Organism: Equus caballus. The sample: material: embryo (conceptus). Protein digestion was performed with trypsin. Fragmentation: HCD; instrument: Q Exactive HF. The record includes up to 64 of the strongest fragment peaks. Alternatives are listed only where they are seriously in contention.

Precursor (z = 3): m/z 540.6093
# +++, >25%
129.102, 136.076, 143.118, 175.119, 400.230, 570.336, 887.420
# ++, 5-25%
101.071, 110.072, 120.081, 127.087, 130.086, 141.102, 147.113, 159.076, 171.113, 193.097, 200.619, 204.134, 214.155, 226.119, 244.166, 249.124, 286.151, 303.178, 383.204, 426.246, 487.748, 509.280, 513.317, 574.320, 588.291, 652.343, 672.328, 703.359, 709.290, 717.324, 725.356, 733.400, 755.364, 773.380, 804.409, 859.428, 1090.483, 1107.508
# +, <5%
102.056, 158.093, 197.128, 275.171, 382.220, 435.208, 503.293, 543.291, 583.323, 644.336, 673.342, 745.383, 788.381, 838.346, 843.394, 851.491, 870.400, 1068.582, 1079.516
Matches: {"(+57.02)-LTRDETNYGIPQR": "75%", "LTRD(+57.02)ETNYGIPQR": "10%", "something unlisted": "15%"}
Neutral mass: 1618.806 Da
Annotation, assuming the first: y_1 175.119, y_2 303.178, y_3 400.230, y_3++ 200.619, y_4 513.317, y_5 570.336, y_6 733.400, y_12++ 725.356, b_1 171.113, b_4 543.291, b_5 672.328, b_6 773.380, b_7 887.420, b_9 1107.508, y_1-NH3 158.093, y_2-NH3 286.151, y_3-H2O 382.220, y_3-NH3 383.204, b_6-H2O 755.364, b_7-NH3 870.400, b_7-H2O++ 435.208, b_9-NH3 1090.483, a_1 143.118, a_2 244.166, a_5 644.336, a_6 745.383, a_7 859.428, a_9 1079.516, int(PQ) 226.119, immonium Q 101.071, immonium E 102.056, immonium Y 136.076